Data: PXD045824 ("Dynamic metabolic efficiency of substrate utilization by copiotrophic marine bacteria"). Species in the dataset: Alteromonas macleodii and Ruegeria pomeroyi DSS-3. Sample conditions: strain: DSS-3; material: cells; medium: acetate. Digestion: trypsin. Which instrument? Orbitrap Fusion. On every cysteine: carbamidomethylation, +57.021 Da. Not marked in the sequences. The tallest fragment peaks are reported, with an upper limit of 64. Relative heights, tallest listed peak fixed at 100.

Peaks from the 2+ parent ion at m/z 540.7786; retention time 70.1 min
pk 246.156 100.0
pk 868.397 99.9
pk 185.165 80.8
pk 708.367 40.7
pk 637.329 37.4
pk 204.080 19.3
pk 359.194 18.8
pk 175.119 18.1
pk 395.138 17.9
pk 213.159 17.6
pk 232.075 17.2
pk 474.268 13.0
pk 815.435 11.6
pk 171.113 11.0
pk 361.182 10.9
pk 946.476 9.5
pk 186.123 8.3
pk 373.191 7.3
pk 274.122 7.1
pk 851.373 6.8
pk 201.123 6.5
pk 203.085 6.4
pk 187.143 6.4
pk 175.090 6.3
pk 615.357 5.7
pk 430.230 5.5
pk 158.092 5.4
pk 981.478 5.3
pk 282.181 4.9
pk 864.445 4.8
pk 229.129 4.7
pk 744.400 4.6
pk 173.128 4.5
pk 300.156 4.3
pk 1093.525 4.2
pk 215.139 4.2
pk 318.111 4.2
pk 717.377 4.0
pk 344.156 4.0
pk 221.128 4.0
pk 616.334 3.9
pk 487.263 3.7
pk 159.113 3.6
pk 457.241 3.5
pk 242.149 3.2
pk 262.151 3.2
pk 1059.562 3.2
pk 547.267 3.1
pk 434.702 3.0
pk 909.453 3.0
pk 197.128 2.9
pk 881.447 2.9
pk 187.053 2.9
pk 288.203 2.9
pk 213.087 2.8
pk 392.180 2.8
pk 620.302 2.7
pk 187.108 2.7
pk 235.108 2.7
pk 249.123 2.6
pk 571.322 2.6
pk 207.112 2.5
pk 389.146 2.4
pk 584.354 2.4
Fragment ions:
y1 +R: 175.119
y2 +A: 246.156
y3 +D: 361.182
y4 +L: 474.268
y5 +Y: 637.329
y6 +A: 708.367
y7 +C: 868.397
y7^2: 434.702
y8 +I: 981.478
b2 +VI: 213.159
b3 +C: 373.191
y1-NH3: 158.092
y2-NH3: 229.129
y3-NH3: 344.156
y4-NH3: 457.241
y5-NH3: 620.302
y7-NH3: 851.373
a2: 185.165
internal-CA-CO: 204.080
internal-AY-CO: 207.112
internal-CA: 232.075
internal-AY: 235.108
internal-IC: 274.122
internal-LDA: 300.156
internal-YLD: 392.180
internal-CAY: 395.138
Peptide matches:
#1 VICAYLDAR (prob. 99%)
Modified residues: only the fixed ones; Elemental formula: C47H77N13O14S; Theoretical neutral mass: 1079.5434 Da; Precursor error: -0.7 ppm; Share of listed intensity explained: 74%; Bonds covered: 8 of 8; Protein: Glutathione S-transferase family protein (SPO0270, Q5LX57); Species: Ruegeria pomeroyi; Residues the ladder does not order: none
Looks chimeric with: LTFTSVAPDK, 2+, precursor 539.79. Ions: b2 215.139, y3 359.194, y4 430.230, y6 616.334, y7 717.377, y8 864.445